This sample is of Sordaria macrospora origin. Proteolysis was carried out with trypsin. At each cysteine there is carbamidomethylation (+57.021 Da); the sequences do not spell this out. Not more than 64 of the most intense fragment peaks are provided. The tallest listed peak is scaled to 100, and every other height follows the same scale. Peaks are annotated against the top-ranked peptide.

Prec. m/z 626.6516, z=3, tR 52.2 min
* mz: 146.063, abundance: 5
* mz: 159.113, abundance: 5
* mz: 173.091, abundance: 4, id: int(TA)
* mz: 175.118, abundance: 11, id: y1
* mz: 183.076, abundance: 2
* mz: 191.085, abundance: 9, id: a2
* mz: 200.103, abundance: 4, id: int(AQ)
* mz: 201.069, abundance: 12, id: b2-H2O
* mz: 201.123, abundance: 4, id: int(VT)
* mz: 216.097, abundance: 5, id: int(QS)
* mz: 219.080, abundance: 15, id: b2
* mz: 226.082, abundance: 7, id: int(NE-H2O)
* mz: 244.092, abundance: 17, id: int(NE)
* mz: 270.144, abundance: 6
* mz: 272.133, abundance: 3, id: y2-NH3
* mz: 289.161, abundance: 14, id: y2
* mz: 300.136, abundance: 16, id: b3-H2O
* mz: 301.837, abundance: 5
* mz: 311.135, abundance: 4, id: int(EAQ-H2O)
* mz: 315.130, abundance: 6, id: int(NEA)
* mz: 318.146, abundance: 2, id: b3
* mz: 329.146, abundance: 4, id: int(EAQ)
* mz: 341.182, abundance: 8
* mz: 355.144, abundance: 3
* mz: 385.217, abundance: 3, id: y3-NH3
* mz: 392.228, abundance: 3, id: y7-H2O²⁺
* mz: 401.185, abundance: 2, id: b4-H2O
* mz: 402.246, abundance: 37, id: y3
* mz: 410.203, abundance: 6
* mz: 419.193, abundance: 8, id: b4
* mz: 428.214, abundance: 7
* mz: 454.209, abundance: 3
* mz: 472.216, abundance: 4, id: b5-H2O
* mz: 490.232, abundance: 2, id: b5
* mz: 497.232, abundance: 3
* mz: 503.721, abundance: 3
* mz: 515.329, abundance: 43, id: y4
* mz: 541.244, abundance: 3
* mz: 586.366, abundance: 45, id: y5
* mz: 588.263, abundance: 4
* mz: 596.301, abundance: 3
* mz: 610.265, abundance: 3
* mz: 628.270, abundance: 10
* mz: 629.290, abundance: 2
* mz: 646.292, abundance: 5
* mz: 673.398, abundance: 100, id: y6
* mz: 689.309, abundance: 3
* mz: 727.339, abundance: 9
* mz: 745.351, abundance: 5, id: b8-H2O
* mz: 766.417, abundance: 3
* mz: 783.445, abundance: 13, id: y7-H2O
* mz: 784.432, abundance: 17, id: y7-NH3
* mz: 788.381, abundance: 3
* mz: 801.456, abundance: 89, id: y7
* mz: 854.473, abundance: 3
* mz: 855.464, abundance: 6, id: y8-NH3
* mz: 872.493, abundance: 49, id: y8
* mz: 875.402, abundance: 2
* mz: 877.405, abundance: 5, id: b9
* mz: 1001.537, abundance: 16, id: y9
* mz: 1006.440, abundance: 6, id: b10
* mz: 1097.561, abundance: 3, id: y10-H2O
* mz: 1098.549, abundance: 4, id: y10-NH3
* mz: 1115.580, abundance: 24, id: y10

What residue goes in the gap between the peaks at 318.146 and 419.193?
The step is 101.047; threonine (T) has residue mass 101.048 and matches it.

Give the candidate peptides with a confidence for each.
1) MSVTASSVNEAQSAILNR [99%]